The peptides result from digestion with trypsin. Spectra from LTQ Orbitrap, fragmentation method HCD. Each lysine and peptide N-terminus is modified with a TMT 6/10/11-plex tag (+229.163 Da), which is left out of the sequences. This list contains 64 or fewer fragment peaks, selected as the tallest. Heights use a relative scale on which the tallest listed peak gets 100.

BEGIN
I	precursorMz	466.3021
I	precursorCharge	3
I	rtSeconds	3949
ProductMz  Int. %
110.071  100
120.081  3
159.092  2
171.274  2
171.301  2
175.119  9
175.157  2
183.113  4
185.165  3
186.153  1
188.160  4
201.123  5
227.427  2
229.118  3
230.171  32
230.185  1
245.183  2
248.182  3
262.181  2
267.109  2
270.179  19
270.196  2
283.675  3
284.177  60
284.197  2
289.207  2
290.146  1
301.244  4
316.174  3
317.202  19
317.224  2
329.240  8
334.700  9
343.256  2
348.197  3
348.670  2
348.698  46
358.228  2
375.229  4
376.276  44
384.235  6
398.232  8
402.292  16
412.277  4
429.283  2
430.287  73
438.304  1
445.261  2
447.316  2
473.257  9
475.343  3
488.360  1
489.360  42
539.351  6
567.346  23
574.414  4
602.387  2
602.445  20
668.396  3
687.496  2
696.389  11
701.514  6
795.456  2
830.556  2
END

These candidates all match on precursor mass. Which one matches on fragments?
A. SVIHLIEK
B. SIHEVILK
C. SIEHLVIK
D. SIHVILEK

B = SIHEVILK. Matched b and y ions stand at 2 for A, 14 for B, 8 for C and 6 for D.

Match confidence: 99%
Fragment matches: 110.071 = immonium H; 430.287 = b2; 284.177 = b3^2; 348.698 = b4^2; 376.276 = y1; 489.360 = y2; 230.171 = cleaved tag; 567.346 = b3; 602.445 = y3; 317.202 = b1; 402.292 = a2; 696.389 = b4; 398.232 = b5^2; 701.514 = y4; 539.351 = a3; 201.123 = internal EV-28; 412.277 = b2-18; 229.118 = internal EV; 668.396 = a4; 289.207 = a1; 245.183 = y2^2; 795.456 = b5; 830.556 = y5; 267.109 = internal HE